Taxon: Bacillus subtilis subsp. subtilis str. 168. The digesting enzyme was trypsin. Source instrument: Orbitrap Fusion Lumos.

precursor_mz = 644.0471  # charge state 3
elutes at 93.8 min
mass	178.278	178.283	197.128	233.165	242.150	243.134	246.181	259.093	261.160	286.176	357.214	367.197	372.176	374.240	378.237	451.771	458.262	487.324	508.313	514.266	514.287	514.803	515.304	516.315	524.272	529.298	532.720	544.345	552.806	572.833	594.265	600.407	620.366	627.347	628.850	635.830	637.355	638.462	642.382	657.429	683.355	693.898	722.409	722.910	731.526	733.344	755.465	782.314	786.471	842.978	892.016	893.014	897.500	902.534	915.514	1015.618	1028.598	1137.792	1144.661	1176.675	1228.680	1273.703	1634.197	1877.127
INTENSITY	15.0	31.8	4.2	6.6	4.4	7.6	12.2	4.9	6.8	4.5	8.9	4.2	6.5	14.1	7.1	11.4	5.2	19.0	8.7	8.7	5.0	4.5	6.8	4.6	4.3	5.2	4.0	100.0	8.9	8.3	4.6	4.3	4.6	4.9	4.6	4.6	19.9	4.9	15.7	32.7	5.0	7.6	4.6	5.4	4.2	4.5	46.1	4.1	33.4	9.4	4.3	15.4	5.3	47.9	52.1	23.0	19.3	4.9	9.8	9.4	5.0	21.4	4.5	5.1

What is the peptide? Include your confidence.
- KLDTALLFLEELGLQVK (99%)

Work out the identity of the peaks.
y(2) +VK: 246.18
y(3) +Q: 374.24
y(4) +L: 487.32
y(5) +G: 544.35
y(6) +L: 657.43
y(7) +E: 786.47
y(8) +E: 915.51
y(9) +L: 1028.60
y(9)^2: 514.80
b(3) +KLD: 357.21
b(4) +T: 458.26
b(5) +A: 529.30
b(6) +L: 642.38
b(7) +L: 755.47
b(7)^2: 378.24
b(8) +F: 902.53
b(8)^2: 451.77
b(9) +L: 1015.62
b(9)^2: 508.31
b(10) +E: 1144.66
b(10)^2: 572.83
b(11) +E: 1273.70
b(11)^2: 637.36
b(12)^2 +L: 693.90
b(13)^2 +G: 722.41
b(15)^2 +LQ: 842.98
y(8)-18: 897.50
y(16)-17^2: 893.01
int LF-28: 233.17
int LQ: 242.15
int LE: 243.13
int EE: 259.09
int LF: 261.16
int TAL: 286.18
int LEE: 372.18
b(13)^2 isotope: 722.91